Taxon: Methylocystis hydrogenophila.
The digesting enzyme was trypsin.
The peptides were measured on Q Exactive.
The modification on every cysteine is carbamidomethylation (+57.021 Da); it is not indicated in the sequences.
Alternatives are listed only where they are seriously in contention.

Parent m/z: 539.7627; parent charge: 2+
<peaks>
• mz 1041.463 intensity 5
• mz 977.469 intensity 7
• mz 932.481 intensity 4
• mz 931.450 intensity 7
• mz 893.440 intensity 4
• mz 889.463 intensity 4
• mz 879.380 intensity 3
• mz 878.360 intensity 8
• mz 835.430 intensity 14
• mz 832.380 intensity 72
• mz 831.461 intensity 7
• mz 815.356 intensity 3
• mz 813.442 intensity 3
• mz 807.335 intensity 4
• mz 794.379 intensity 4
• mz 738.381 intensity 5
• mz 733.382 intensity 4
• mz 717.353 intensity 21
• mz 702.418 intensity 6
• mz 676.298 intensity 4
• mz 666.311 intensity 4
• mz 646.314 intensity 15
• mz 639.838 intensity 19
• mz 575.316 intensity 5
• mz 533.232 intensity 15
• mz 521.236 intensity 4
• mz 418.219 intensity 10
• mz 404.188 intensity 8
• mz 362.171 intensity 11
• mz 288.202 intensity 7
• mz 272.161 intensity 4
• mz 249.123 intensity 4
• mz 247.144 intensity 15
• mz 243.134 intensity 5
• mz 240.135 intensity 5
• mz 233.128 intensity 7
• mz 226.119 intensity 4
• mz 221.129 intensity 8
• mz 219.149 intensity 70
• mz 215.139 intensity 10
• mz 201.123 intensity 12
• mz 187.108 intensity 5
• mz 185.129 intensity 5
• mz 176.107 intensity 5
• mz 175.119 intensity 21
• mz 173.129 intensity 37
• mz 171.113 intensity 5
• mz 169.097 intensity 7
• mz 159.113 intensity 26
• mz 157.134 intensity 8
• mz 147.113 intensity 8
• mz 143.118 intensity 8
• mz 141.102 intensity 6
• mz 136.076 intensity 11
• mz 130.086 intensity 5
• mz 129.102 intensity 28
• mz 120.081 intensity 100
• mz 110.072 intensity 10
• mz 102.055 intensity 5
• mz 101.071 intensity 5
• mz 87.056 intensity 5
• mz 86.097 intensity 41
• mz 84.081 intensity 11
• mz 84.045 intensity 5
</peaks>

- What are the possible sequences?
  FVDAIENDR
Match confidence: confident, 99%

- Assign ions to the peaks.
  84.045 = imm(E-H2O) | 86.097 = imm(L/I) | 87.056 = imm(N) | 102.055 = imm(E) | 120.081 = imm(F) | 157.134 = int. AI-CO | 175.119 = y1 | 185.129 = int. AI | 215.139 = int. IE-CO | 219.149 = a2 | 243.134 = int. IE | 247.144 = b2 | 362.171 = b3 | 404.188 = y3 | 533.232 = y4 | 646.314 = y5 | 717.353 = y6 | 815.356 = y7-NH3 | 832.380 = y7 | 931.450 = y8

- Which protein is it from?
  NAD-dependent epimerase/dehydratase family protein (F7D13_10025, A0ABX6EIW0, Methylocystis rosea), residues 196 to 204; number of other genes with the same peptide: 1.

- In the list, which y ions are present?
  y1, y3, y4, y5, y6, y7 and y8.